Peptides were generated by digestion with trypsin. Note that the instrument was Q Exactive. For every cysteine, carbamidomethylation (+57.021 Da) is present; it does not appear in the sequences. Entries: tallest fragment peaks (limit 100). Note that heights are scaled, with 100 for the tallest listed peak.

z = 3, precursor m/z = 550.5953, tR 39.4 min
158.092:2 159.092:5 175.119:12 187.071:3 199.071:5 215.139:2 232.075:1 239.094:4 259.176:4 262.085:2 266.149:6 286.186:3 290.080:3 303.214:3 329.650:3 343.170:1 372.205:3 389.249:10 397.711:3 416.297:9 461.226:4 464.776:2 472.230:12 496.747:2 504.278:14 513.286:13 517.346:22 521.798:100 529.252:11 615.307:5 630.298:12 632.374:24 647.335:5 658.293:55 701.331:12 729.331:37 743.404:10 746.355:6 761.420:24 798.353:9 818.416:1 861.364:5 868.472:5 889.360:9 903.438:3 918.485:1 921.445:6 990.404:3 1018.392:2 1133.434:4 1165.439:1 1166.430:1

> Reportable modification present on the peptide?
Yes, it bears cyclisation to pyroglutamate on the N-terminus.

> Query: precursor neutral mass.
(m/z − 1.00728) × 3 = 1648.764 Da.

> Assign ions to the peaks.
ion	m/z
y2	303.214
y3	416.297
y4	517.346
y4++	259.176
y5	632.374
y6	761.420
y7	921.445
y7++	461.226
y8++	496.747
b4	472.230
b5	529.252
b6	658.293
b6++	329.650
b7	729.331
b8	889.360
b10	1133.434
y2-NH3	286.186
y6-H2O	743.404
y6-H2O++	372.205
y7-H2O	903.438
a6	630.298
a8	861.364
int. GE	187.071
int. TL	215.139
int. AC	232.075
int. CE-CO	262.085
int. CE	290.080
int. RGE	343.170

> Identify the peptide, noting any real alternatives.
{"[-17.0265]-QGFRGEACEDTLRK": 0.99}

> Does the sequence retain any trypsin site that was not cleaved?
The chain stayed uncut after R4 and R13, which makes 2.